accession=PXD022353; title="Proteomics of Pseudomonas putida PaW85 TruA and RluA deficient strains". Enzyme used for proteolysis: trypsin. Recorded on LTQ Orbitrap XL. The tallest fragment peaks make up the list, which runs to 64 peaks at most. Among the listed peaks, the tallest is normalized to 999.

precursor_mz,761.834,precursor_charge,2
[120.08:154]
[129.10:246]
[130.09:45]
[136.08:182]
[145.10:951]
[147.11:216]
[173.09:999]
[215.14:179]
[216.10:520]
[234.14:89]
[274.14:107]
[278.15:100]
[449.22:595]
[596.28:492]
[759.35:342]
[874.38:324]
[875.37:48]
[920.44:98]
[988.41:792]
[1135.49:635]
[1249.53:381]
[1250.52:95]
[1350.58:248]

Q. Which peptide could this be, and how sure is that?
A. TATNFNDYFGNMK
Confidence: 99%

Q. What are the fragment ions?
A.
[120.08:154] imm(F)
[129.10:246] y1-H2O
[130.09:45] y1-NH3
[136.08:182] imm(Y)
[145.10:951] a2
[147.11:216] y1
[173.09:999] b2
[215.14:179] ?
[216.10:520] internal TN
[234.14:89] ?
[274.14:107] b3
[278.15:100] y2
[449.22:595] y4
[596.28:492] y5
[759.35:342] y6
[874.38:324] y7
[875.37:48] ?
[920.44:98] ?
[988.41:792] y8
[1135.49:635] y9
[1249.53:381] y10
[1250.52:95] ?
[1350.58:248] y11

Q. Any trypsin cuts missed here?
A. None were missed.

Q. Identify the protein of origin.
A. Glutathione hydrolase proenzyme (ggt, Q88E09), residues 179 to 191.

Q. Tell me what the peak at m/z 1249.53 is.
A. m/z 1249.53: y10, the last 10 residues (NFNDYFGNMK), charge 1+.

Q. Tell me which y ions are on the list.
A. y1, y2, y4, y5, y6, y7, y8, y9, y10 and y11.